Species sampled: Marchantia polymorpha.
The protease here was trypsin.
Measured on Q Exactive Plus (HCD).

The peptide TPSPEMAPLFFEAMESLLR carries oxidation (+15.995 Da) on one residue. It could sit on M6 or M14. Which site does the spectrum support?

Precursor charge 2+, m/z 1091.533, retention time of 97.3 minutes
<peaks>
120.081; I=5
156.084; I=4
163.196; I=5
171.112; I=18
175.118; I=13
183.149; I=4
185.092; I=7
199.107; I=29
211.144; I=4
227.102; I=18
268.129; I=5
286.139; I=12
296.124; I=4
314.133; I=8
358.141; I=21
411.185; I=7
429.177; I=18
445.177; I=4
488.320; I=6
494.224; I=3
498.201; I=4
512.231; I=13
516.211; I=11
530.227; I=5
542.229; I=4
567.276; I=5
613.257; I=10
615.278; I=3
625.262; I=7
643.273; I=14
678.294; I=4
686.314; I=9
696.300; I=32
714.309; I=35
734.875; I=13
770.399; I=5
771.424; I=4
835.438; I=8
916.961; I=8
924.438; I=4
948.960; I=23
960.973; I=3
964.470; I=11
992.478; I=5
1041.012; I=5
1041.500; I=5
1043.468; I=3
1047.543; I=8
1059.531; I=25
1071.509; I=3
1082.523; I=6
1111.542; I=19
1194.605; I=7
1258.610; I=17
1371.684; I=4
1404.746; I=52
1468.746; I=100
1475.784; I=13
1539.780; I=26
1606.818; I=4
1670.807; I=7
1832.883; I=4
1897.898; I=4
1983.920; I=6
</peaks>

The position is M14, as in TPSPEMAPLFFEAM(ox)ESLLR. M14 accounts for b7 at 714.309, y12 at 1468.746 and y13 at 1539.780, which M6 cannot do.

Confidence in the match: 99%
Identified fragments: imm. F = 120.081 | a2 = 171.112 | y1 = 175.118 | internal PL-CO = 183.149 | internal PS = 185.092 | b2 = 199.107 | internal PL = 211.144 | internal PE = 227.102 | b3-H2O = 268.129 | b3 = 286.139 | internal SPE-H2O = 296.124 | internal SPE = 314.133 | internal PEM = 358.141 | internal PSPE = 411.185 | internal PEMA = 429.177 | y4 = 488.320 | b5-H2O = 494.224 | b5 = 512.231 | internal PSPEM = 542.229 | a6 = 615.278 | b6-H2O = 625.262 | b6 = 643.273 | a7 = 686.314 | b7-H2O = 696.300 | b7 = 714.309 | y12^2 = 734.875 | y13^2 = 770.399 | y7 = 835.438 | y16-CH4SO^2 = 916.961 | b9 = 924.438 | y16^2 = 948.960 | y8 = 964.470 | y17^2 = 992.478 | y18^2 = 1041.012 | y9-CH4SO = 1047.543 | p-CH4SO^2 = 1059.531 | b10 = 1071.509 | p-H2O^2 = 1082.523 | y9 = 1111.542 | y10-CH4SO = 1194.605 | y10 = 1258.610 | y11 = 1371.684 | y12-CH4SO = 1404.746 | y12 = 1468.746 | y13-CH4SO = 1475.784 | y13 = 1539.780 | y14-CH4SO = 1606.818 | y14 = 1670.807